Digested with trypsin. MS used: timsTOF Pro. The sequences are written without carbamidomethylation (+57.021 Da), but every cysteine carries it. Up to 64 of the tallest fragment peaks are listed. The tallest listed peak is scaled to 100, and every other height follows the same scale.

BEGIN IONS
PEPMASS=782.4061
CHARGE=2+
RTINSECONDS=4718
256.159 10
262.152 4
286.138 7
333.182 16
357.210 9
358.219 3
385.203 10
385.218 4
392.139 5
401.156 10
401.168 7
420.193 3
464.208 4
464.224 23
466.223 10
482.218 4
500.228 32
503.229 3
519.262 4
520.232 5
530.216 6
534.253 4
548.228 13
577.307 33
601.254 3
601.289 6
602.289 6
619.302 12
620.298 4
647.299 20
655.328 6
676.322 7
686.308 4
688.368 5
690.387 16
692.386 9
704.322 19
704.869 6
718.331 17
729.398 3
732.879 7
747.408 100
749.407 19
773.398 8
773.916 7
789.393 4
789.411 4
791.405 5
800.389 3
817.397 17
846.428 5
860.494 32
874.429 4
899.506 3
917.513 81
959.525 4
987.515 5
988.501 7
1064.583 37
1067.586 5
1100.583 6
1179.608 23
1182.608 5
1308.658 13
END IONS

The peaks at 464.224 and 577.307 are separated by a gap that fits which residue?
Delta = 113.083; match: leucine or isoleucine (L/I) (residue mass 113.084).

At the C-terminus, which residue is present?
Arginine, i.e. R.

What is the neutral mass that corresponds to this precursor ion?
Applying (m/z − 1.00728) × 2 yields 1562.798 Da.

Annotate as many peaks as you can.
262.152 = y2+ | 333.182 = y3+ | 464.224 = y4+ | 577.307 = y5+ | 690.387 = y6+ | 747.408 = y7+ | 860.494 = y8+ | 917.513 = y9+ | 1064.583 = y10+ | 1179.608 = y11+ | 1308.658 = y12+ | 732.879 = y14++ | 256.159 = b3+ | 385.203 = b4+ | 500.228 = b5+ | 647.299 = b6+ | 704.322 = b7+ | 817.397 = b8+ | 874.429 = b9+ | 987.515 = b10+ | 1100.583 = b11+ | 729.398 = y7-H2O+ | 899.506 = y9-H2O+ | 482.218 = b5-H2O+ | 686.308 = b7-H2O+ | 357.210 = a4+ | 619.302 = a6+ | 676.322 = a7+ | 789.411 = a8+ | 846.428 = a9+ | 773.398 = parent-H2O++ | 286.138 = int GVE | 392.139 = int EDF

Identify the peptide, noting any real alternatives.
VGVEDFGLGLLMASR
Reliability: 99%

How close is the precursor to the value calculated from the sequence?
Expected m/z 782.4136; deviation -9.6 ppm.

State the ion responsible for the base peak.
Identity of m/z 747.408: y7+ - the last 7 residues (GLLMASR), charge 1+.